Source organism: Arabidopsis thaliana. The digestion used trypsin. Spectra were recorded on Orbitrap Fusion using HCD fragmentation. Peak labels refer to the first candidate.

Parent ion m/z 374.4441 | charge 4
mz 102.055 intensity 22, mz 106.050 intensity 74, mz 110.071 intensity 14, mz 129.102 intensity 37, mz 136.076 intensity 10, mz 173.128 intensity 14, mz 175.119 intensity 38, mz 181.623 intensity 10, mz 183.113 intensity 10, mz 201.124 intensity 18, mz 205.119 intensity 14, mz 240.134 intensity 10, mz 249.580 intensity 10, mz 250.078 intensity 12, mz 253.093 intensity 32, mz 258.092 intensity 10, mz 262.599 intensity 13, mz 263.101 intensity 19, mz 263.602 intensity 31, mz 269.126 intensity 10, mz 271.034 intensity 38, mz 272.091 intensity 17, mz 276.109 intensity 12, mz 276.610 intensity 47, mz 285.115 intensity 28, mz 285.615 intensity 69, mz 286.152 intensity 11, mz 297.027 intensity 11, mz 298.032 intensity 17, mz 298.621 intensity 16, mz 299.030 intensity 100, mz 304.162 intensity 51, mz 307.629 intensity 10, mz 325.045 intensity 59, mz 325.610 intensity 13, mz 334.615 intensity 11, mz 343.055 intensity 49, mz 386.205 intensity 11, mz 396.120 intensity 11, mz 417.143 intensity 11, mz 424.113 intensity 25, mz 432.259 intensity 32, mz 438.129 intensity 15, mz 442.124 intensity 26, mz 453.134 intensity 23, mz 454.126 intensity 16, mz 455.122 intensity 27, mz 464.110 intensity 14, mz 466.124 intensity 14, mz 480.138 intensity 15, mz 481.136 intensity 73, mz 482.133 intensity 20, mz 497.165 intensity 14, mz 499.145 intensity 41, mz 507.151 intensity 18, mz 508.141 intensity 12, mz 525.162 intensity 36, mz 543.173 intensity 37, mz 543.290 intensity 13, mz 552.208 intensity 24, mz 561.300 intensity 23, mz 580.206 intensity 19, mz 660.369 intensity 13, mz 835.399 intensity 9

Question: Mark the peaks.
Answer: 175.119: y1+ | 304.162: y2+ | 432.259: y3+ | 561.300: y4+ | 660.369: y5+ | 253.093: b2+ | 835.399: b7+ | 286.152: y2-H2O+ | 543.290: y4-H2O+ | 386.205: y6-H2O++ | 102.055: imm. E | 110.071: imm. H

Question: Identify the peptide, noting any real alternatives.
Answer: DHKPDLEVEKER - very strong

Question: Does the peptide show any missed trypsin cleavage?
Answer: 1 altogether: after K10.

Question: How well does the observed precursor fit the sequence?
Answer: From the calculated m/z, 374.4441, an error of -0.1 ppm follows.

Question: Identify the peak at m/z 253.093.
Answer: The signal at m/z 253.093 is annotated b2+: the first 2 residues (DH), charge 1+.

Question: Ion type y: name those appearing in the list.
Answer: y1, y2, y3, y4 and y5.